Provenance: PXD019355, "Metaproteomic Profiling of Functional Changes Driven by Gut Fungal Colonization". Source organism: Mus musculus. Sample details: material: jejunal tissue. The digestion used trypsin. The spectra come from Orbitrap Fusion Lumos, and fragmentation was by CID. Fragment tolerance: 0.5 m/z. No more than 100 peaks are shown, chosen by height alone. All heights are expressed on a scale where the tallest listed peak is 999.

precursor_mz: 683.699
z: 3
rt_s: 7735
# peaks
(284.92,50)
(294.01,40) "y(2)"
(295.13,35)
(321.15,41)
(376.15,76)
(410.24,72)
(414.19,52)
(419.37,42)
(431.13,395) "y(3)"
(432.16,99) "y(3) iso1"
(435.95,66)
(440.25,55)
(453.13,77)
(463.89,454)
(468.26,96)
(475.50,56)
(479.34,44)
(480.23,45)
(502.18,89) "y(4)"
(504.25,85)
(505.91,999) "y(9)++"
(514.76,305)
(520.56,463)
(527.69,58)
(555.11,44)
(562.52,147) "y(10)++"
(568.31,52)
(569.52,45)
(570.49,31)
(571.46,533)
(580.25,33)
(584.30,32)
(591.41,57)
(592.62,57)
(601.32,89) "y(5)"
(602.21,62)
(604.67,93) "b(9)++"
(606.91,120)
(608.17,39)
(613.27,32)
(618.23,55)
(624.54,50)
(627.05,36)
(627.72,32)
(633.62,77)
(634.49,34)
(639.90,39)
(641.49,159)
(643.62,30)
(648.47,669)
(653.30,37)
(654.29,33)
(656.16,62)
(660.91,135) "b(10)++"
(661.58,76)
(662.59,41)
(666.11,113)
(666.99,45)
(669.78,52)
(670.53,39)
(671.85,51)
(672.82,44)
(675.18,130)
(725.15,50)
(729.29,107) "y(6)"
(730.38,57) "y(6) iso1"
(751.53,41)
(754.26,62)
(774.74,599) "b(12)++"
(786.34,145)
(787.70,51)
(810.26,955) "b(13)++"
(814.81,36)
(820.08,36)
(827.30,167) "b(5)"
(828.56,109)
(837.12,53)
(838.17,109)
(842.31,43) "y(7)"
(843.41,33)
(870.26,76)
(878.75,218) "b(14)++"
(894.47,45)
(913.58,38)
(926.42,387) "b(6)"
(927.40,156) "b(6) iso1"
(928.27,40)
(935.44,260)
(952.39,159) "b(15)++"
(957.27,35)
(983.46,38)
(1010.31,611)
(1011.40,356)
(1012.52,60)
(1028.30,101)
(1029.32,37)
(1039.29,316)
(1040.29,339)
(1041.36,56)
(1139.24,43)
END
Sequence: (+229.16)-GDFMFVIPALQVAHFQ
Estimated confidence: 99%
Calculated monoisotopic mass: 2048.0756 Da
Explained intensity: 37%
Observed mass: 2048.075 Da
Order taken from the database: G1-F5, P8-A9